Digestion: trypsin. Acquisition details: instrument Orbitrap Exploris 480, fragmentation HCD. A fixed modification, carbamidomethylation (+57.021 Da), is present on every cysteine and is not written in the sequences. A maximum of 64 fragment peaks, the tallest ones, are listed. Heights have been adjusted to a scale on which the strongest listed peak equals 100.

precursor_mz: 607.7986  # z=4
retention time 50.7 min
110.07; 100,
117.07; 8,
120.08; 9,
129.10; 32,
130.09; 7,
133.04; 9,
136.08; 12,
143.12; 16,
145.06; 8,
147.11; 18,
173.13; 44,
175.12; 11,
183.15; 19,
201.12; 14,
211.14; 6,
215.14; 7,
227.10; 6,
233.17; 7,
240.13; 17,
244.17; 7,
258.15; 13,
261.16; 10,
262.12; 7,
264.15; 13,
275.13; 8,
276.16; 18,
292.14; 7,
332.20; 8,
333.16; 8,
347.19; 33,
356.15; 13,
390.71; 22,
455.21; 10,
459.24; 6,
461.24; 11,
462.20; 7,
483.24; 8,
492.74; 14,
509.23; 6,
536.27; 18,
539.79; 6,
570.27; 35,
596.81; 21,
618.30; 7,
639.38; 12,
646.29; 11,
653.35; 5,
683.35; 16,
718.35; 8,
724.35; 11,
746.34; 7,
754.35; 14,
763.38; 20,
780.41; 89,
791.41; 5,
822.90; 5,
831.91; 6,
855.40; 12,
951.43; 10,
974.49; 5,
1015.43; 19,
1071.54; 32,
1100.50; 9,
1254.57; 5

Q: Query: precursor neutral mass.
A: From (m/z − 1.00728) × 4 we get 2427.165 Da.

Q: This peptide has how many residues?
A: 21 residues.

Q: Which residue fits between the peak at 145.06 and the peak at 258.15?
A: Difference 113.09, in line with leucine or isoleucine (L/I) (residue mass 113.08).

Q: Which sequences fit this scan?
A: GSIEEIHHPEEVPGHPIYTMR
Match probability: 0.99
Other candidates: none in contention

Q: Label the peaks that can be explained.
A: y1 (175.12), y4 (570.27), y5 (683.35), y6 (780.41), y6^2 (390.71), y7^2 (459.24), y8 (974.49), y9 (1071.54), y9^2 (536.27), y13^2 (763.38), y14^2 (831.91), y18^3 (724.35), b2 (145.06), b3 (258.15), y14-H2O^2 (822.90), b3-H2O (240.13), a2 (117.07), internal-SI-CO (173.13), internal-PI-CO (183.15), internal-SI (201.12), internal-PI (211.14), internal-PE (227.10), internal-HH (275.13), internal-PGH (292.14), internal-PEE (356.15), internal-PEEV (455.21), internal-EEIH (509.23), immonium H (110.07), immonium Y (136.08)

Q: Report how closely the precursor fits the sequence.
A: Since the calculated m/z is 607.7983, the error works out to +0.5 ppm.

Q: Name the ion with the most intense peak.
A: For m/z 110.07, the assignment is immonium H: the immonium ion of histidine.

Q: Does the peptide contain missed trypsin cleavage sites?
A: Zero missed sites.

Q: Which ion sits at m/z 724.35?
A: Peak m/z 724.35 -> y18^3: the last 18 residues (EEIHHPEEVPGHPIYTMR), charge 3+.